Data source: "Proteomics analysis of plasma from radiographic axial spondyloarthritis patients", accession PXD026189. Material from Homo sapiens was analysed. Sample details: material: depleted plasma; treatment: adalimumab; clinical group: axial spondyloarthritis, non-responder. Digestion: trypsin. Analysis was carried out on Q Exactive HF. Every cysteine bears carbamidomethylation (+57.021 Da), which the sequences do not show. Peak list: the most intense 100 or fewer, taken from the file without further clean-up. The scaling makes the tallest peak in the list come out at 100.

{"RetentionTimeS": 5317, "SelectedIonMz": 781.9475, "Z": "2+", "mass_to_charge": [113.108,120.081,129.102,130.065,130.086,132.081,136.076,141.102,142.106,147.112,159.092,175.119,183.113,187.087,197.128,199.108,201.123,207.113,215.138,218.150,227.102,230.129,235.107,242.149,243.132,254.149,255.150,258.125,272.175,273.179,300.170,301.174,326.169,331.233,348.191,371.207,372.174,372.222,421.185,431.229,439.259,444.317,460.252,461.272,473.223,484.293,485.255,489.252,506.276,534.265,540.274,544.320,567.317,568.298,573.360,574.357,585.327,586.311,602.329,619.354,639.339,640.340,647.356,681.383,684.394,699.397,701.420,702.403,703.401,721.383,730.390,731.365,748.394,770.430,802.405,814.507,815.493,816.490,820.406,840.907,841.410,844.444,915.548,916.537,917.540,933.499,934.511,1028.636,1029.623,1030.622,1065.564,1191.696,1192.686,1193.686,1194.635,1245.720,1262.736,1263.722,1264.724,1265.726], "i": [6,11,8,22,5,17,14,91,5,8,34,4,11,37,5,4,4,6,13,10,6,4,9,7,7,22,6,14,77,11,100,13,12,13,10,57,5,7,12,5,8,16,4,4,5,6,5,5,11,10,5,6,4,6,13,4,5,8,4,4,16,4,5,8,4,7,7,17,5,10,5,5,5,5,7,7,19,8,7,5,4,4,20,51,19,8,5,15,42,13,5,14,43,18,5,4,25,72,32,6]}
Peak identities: 147.112 y1, 218.150 y2, 331.233 y3, 444.317 y4, 573.360 y5, 702.403 y6, 815.493 y7, 916.537 y8, 1029.623 y9, 1192.686 y10, 1263.722 y11, 300.170 b2, 371.207 b3, 534.265 b4, 647.356 b5, 748.394 b6, 129.102 y1-H2O, 130.086 y1-NH3, 201.123 y2-NH3, 684.394 y6-H2O, 1245.720 y11-H2O, 730.390 b6-H2O, 272.175 a2, 506.276 a4, 197.128 LT-H2O internal, 207.113 AY-CO internal, 215.138 LT internal, 230.129 WA-CO internal, 235.107 AY internal, 243.132 IQ(deam) internal, 258.125 WA internal, 348.191 AYL internal, 372.174 IQ(deam)E internal, 421.185 WAY internal, 473.223 TIQ(deam)E internal, 136.076 immonium Y, 159.092 immonium W, 273.179 a2 M+1, 301.174 b2 M+1, 703.401 y6 M+1, 816.490 y7 M+1, 917.540 y8 M+1, 1030.622 y9 M+1, 1193.686 y10 M+1, 1264.724 y11 M+1, 1265.726 y11 M+2
Peptide: LWAYLTIQ(deam)ELLAK
Certainty: firm
PTMs: deamidation on Q8 | Elemental formula: C76H119N15O20 | Backbone bonds with an ion: 11 of 12 | Source protein: Inter-alpha-trypsin inhibitor heavy chain H1 (ITIH1, P19827) | Residues: 565-577 | Organism: Homo sapiens